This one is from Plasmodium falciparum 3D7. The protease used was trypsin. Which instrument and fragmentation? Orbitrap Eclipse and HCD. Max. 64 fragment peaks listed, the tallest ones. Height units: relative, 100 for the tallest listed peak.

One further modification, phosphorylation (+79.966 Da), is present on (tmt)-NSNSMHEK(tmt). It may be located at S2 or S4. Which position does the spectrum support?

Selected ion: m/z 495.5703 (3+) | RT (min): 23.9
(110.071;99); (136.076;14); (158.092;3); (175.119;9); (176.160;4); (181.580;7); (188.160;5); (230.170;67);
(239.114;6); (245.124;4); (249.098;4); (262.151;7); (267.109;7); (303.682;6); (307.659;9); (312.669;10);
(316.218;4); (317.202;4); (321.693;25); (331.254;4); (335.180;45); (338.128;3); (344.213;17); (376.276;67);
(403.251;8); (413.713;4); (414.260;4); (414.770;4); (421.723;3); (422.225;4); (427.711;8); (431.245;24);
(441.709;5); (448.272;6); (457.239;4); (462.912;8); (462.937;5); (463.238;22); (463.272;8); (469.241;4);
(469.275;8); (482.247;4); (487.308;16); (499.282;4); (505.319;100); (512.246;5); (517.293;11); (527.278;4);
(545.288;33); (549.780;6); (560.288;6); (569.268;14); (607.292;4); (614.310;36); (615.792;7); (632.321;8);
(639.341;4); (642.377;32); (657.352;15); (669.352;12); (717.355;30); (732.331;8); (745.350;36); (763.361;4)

S4 bears the modification, and the peptide is (tmt)-NSNS(ph)MHEK(tmt). The evidence from b2+ at 431.245 and b3+ at 545.288 fits S4 and not S2.

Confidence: secure
Matched peaks:
  505.319 y2+
  110.071 imm. H
  230.170 cleaved tag
  376.276 y1+
  745.350 b5-H3PO4+
  614.310 b4-H3PO4+
  545.288 b3+
  642.377 y3+
  321.693 y3++
  431.245 b2+
  344.213 b1+
  487.308 y2-H2O+
  517.293 a3+
  403.251 a2+
  462.912 precursor-H3PO4+++
  267.109 internal HE
  239.114 internal HE-CO
  441.709 b6-H3PO4++
  316.218 a1+
  527.278 b3-H2O+
  249.098 internal HE-H2O
  421.723 y5-H3PO4++